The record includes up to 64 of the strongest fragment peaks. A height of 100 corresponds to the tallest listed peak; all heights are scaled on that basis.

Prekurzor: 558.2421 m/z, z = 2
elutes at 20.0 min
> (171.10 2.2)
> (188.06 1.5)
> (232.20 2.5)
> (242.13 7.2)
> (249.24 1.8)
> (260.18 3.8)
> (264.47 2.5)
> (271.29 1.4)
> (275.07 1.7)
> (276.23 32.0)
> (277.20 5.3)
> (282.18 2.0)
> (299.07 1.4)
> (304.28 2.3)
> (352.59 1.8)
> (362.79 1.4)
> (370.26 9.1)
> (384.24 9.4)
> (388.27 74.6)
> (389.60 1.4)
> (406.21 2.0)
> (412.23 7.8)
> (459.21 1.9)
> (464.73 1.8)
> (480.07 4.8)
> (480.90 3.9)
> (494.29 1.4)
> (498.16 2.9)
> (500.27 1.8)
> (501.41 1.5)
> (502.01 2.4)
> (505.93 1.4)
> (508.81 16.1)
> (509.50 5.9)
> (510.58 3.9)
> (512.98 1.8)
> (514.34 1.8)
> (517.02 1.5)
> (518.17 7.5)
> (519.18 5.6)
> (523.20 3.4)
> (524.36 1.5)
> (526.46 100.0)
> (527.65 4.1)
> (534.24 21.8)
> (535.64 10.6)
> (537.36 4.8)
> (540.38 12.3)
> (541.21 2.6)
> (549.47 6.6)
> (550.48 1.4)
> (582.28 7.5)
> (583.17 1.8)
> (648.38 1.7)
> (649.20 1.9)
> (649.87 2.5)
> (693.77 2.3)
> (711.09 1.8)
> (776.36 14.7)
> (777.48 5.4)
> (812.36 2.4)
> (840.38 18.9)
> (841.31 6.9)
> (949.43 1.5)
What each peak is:
y4: 534.24
b2 +RM[Oxidation]: 304.28
b4 +YD: 582.28
b6 +EE: 840.38
y3-NH3: 388.27
y2 or a2: 276.23
precursor-H2O²⁺: 549.47
b4+i: 583.17
b6+i: 841.31
First choice: RM[Oxidation]YDEETR
Confidence in the match: very high, 99%
Not ruled out: n/a
Chemical formula: C44H70N14O18S
Matched intensity: 36%
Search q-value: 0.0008
Observed mass: 1114.470 Da
Residues whose order the peaks leave open: R1-M2, Y3-D4, T7-R8

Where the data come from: Species: Mus musculus. Conditions of this sample: treatment: pulsed SILAC heavy lysine diet. The enzyme used for digestion was trypsin. Fragmentation = CID. The fragment scans are low resolution (about ±0.5 m/z).